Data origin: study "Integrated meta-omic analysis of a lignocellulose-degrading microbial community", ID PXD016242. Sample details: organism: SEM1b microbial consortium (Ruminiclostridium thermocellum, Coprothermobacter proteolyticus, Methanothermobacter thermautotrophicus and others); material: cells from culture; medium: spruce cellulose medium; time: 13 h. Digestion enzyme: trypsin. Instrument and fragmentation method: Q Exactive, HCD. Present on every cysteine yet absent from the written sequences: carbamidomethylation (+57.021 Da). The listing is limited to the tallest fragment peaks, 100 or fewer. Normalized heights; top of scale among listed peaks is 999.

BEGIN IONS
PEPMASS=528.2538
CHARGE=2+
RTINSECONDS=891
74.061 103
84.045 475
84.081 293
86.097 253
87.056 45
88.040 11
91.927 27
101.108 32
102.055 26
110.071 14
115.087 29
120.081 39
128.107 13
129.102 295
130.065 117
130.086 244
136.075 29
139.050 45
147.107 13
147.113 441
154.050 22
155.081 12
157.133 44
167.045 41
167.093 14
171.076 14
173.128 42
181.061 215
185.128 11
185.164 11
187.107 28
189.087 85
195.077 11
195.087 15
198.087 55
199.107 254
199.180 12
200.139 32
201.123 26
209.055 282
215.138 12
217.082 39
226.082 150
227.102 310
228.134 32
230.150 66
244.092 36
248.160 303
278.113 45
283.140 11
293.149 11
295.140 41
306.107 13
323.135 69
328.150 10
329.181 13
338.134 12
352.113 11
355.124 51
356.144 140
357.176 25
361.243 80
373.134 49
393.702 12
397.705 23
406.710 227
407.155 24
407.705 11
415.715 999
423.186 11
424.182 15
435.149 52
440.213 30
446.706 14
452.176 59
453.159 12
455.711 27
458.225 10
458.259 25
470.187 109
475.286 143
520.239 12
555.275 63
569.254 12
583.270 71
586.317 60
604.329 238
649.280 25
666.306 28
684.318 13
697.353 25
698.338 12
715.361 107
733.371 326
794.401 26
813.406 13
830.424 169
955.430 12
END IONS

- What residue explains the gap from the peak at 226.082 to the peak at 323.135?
  Delta = 97.053; match: proline (P) (residue mass 97.053).

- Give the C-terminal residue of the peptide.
  Lysine, symbol K.

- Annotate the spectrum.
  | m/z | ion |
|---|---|
| 147.113 | y(1) |
| 248.160 | y(2) |
| 361.243 | y(3) |
| 475.286 | y(4) |
| 604.329 | y(5) |
| 733.371 | y(6) |
| 830.424 | y(7) |
| 415.715 | y(7)++ |
| 226.082 | b(2) |
| 323.135 | b(3) |
| 452.176 | b(4) |
| 129.102 | y(1)-H2O |
| 130.086 | y(1)-NH3 |
| 230.150 | y(2)-H2O |
| 458.259 | y(4)-NH3 |
| 586.317 | y(5)-H2O |
| 715.361 | y(6)-H2O |
| 406.710 | y(7)-H2O++ |
| 209.055 | b(2)-NH3 |
| 306.107 | b(3)-NH3 |
| 435.149 | b(4)-NH3 |
| 84.045 | a(1) |
| 198.087 | a(2) |
| 295.140 | a(3) |
| 424.182 | a(4) |
| 199.107 | internal PE-CO |
| 200.139 | internal NL-CO |
| 215.138 | internal LT |
| 227.102 | internal PE |
| 228.134 | internal NL |
| 244.092 | internal EN |
| 329.181 | internal NLT |
| 338.134 | internal PEE-H2O |
| 355.124 | internal EEN-H2O |
| 356.144 | internal PEE |
| 357.176 | internal ENL |
| 373.134 | internal EEN |
| 458.225 | internal ENLT |
| 470.187 | internal NPEE |
| 583.270 | internal PEENL |
| 684.318 | internal PEENLT |
| 74.061 | imm(T) |
| 84.081 | imm(K-NH3) |
| 86.097 | imm(L/I) |
| 87.056 | imm(N) |
| 101.108 | imm(K) |
| 102.055 | imm(E) |

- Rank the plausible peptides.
  (-17.03)-QNPEENLTK - 0.99

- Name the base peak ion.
  The peak at m/z 415.715 comes from y(7)++, that is, the last 7 residues (PEENLTK), charge 2+.